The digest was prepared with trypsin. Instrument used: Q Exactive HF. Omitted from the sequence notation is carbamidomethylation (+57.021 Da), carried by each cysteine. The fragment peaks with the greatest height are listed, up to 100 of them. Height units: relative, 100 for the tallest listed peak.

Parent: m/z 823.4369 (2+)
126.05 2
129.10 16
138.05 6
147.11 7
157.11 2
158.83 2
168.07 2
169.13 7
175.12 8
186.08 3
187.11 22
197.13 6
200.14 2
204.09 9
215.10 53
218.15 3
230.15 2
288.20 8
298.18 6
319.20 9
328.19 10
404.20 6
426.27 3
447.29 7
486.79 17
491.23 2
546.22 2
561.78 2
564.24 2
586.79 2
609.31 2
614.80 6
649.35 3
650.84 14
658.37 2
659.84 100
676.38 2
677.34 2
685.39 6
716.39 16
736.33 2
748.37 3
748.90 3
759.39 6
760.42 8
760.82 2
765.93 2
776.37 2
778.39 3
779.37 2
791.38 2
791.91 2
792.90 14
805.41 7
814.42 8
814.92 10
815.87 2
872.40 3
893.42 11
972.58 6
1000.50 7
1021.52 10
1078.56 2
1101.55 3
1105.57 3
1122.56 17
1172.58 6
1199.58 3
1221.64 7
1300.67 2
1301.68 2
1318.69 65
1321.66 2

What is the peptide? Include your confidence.
DVIPVTKDESDKTAK (prob. 99%)

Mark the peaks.
147.11 y1, 218.15 y2, 319.20 y3, 447.29 y4, 649.35 y6, 778.39 y7, 893.42 y8, 1021.52 y9, 1122.56 y10, 561.78 y10^2+, 1221.64 y11, 1318.69 y12, 659.84 y12^2+, 716.39 y13^2+, 215.10 b2, 328.19 b3, 1199.58 b11, 129.10 y1-H2O, 200.14 y2-H2O, 1300.67 y12-H2O, 650.84 y12-H2O^2+, 187.11 a2, 814.92 precursor-NH3^2+, 169.13 internal-PV-CO, 197.13 internal-PV, 230.15 internal-TK, 298.18 internal-PVT, 426.27 internal-PVTK, 1301.68 y12-H2O isotope